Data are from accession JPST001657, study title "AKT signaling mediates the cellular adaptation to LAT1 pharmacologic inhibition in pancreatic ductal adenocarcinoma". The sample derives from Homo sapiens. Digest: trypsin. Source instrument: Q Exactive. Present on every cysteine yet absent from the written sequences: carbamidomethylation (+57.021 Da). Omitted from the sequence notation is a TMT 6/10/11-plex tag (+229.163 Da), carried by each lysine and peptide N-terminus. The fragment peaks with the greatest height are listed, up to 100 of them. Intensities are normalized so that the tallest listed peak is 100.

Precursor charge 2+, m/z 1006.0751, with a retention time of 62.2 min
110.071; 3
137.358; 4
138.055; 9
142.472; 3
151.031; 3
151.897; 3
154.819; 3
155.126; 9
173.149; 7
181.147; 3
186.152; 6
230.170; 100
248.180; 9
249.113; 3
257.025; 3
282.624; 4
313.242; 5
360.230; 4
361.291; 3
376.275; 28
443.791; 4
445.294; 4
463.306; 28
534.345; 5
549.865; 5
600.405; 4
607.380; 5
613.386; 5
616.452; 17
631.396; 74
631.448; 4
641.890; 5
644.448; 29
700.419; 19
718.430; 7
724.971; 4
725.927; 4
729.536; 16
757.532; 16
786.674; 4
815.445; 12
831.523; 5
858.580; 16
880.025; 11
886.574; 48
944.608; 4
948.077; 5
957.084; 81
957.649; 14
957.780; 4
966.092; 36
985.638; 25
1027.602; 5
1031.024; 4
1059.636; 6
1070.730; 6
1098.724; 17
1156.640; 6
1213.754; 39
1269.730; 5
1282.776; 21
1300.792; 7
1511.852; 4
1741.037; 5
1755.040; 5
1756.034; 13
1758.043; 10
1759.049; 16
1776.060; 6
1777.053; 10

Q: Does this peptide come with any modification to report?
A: Yes, report phosphorylation on S8.

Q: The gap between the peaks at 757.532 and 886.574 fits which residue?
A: Gap 129.042: glutamate (E), residue mass 129.043.

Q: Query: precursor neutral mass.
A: The calculation (m/z − 1.00728) × 2 returns 2010.136 Da.

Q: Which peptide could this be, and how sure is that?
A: GKIEVLDS[Phospho]PASK
Assignment confidence: 0.99
Alternatives: none

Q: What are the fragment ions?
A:
230.17,intact tag
957.08,precursor-H3PO4^2
631.40,y4
886.57,b4
1213.75,b7
644.45,b2
376.28,y1
463.31,y2
985.64,b5
1282.78,b8-H3PO4
700.42,y5-H3PO4
616.45,a2
1098.72,b6
757.53,b3
729.54,a3
858.58,a4
957.65,a5
815.45,y6-H3PO4
1156.64,y9-H3PO4
1070.73,a6
641.89,b8-H3PO4^2
534.35,y3
1027.60,y8-H3PO4
607.38,b7^2
549.87,b6^2
613.39,y4-H2O
1269.73,y10-H3PO4
445.29,y2-H2O